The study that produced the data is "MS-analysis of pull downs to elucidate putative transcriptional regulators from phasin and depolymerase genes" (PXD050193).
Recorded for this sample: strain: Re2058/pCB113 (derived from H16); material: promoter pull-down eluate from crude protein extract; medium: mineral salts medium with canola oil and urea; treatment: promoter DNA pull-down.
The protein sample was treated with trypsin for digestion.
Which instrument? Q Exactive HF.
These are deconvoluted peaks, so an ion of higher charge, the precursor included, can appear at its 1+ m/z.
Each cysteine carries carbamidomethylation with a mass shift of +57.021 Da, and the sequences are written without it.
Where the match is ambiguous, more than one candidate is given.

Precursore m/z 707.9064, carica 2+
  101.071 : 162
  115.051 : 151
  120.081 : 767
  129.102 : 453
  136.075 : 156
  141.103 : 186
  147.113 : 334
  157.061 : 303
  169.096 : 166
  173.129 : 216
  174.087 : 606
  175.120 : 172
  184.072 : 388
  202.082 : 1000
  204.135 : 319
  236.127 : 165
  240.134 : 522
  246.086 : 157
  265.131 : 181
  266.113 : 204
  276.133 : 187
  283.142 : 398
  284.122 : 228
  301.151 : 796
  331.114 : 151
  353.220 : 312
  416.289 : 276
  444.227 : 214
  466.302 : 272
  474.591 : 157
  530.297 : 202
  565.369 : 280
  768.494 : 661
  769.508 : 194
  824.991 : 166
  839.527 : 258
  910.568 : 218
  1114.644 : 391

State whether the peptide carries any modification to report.
No, there is none to report.

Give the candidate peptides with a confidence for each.
1. NSVGFAAPAALLVGK: high

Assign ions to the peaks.
147.113 is y1 | 204.135 is y2 | 416.289 is y4 | 768.494 is y8 | 839.527 is y9 | 910.568 is y10 | 1114.644 is y12 | 202.082 is b2 | 301.151 is b3 | 129.102 is y1-H2O | 184.072 is b2-H2O | 283.142 is b3-H2O | 284.122 is b3-NH3 | 174.087 is a2 | 141.103 is int(AP-CO) | 169.096 is int(AP) | 240.134 is int(AAP) | 276.133 is int(GFA) | 353.220 is int(PAAL) | 466.302 is int(PAALL) | 565.369 is int(PAALLV) | 120.081 is F immonium

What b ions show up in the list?
b2 and b3.

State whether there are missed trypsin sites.
It has none.